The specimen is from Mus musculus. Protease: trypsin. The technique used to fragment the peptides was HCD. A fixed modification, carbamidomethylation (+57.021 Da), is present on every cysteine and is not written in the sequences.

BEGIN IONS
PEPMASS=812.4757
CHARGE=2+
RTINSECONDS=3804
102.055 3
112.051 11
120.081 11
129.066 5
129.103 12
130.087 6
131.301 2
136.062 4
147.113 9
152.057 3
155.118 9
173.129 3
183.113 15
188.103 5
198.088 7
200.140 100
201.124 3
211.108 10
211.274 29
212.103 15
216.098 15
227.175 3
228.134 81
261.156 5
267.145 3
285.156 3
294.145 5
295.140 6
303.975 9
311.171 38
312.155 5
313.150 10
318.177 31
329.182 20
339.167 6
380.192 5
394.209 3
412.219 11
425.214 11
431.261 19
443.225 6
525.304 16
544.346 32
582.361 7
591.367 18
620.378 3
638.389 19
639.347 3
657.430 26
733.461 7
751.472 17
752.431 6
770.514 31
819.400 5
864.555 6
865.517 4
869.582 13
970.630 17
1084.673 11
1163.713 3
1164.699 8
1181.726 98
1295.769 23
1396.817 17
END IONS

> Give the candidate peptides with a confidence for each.
NLTNPNTVIILIGNK
P(correct): 99%
Also possible: nothing close

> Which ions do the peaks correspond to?
- y1, 147.113
- y2, 261.156
- y3, 318.177
- y4, 431.261
- y5, 544.346
- y6, 657.430
- y7, 770.514
- y8, 869.582
- y9, 970.630
- y10, 1084.673
- y11, 1181.726
- y11++, 591.367
- y12, 1295.769
- y13, 1396.817
- b2, 228.134
- b3, 329.182
- b4, 443.225
- y1-H2O, 129.103
- y1-NH3, 130.087
- y11-H2O, 1163.713
- y11-NH3, 1164.699
- y11-H2O++, 582.361
- b2-NH3, 211.108
- b3-H2O, 311.171
- b3-NH3, 312.155
- b4-H2O, 425.214
- a2, 200.140
- int(TV-CO), 173.129
- int(TV-H2O), 183.113
- int(TN-CO), 188.103
- int(TN-H2O), 198.088
- int(TV), 201.124
- int(NP), 212.103
- int(TN), 216.098
- int(II), 227.175
- int(IGN), 285.156
- int(TNP-H2O), 295.140
- int(TNP), 313.150
- int(PNTV), 412.219
- int(PNTVI), 525.304
- int(PNTVII), 638.389

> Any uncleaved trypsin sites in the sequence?
There are none.

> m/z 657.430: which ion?
Assignment for m/z 657.430: y6, i.e. the last 6 residues (ILIGNK), charge 1+.

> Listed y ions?
y1, y2, y3, y4, y5, y6, y7, y8, y9, y10, y11, y12 and y13.

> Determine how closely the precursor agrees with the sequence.
m/z calculated: 812.4751. Resulting error: +0.8 ppm.